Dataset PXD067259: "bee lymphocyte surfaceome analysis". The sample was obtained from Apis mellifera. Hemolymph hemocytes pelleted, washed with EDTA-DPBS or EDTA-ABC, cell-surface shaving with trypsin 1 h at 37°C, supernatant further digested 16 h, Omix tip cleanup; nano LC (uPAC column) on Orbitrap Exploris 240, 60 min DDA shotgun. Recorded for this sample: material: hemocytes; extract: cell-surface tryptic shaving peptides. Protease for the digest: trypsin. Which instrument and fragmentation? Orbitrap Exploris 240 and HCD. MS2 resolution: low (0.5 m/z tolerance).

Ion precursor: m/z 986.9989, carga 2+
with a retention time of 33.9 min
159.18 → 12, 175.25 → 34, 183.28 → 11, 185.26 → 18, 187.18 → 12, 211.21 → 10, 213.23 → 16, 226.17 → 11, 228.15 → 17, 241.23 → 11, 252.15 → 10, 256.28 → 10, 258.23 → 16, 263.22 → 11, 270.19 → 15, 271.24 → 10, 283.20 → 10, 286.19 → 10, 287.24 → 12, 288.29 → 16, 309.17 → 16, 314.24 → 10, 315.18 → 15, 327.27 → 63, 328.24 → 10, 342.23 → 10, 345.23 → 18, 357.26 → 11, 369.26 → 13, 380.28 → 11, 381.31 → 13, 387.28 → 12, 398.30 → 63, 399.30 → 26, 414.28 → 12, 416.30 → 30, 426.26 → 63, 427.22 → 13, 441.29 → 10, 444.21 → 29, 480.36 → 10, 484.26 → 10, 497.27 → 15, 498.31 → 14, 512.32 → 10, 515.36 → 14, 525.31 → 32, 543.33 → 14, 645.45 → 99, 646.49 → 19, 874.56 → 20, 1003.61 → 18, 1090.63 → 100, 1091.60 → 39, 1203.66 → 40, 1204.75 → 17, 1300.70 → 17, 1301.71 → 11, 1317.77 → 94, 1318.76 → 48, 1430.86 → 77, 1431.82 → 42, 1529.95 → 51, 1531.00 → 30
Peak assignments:
a2: 159.18
y1: 175.25
b2: 187.18
b3-H2O: 270.19
y2 or b3: 288.29
b4-H2O: 327.27
b4: 345.23
y3: 387.28
a5: 416.30
b5-H2O: 426.26
b5-H2O 13C: 427.22
b5: 444.21
a6: 515.36
b6-H2O: 525.31
b6: 543.33
y6: 645.45
y6 13C: 646.49
y8: 874.56
y9: 1003.61
y10: 1090.63
y10 13C: 1091.60
y11: 1203.66
y11 13C: 1204.75
y12-NH3 or a13: 1300.70
y12: 1317.77
y12 13C: 1318.76
y13: 1430.86
y13 13C: 1431.82
y14: 1529.95
y14 13C: 1531.00
Peptide call: EGTGVVINISENDGSNVIR
Confidence in the match: very strong, 99%
Molecular formula: C81H137N25O32
Theoretical neutral mass: 1971.9861 Da
Explained intensity: 70%
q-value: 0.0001
Source protein: Vigilin (412111, A0A7M7GQV2)
Residues: 439-457
Residues the ladder does not order: E1-G2, T3-G4, N12-D13, G14-N16, V17-I18